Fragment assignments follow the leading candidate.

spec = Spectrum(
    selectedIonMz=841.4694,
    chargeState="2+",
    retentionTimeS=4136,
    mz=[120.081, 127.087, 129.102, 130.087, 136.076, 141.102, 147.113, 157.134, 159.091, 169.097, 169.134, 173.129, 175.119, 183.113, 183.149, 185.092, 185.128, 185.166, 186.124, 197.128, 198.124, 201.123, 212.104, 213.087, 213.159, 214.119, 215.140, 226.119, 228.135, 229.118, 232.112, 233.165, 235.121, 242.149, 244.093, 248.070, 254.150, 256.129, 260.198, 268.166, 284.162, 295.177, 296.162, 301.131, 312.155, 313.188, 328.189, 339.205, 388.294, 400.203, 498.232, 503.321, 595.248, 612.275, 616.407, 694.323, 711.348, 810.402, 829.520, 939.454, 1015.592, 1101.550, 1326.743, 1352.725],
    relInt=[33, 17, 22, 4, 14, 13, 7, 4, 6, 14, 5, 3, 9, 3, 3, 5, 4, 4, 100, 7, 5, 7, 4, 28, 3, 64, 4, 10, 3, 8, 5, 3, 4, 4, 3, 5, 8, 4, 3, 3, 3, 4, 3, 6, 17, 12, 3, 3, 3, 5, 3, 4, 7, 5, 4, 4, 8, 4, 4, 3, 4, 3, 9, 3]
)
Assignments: nothing assigned
Assignment: no confident match

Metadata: Proteins were digested with trypsin. For these spectra the fragmentation method was HCD.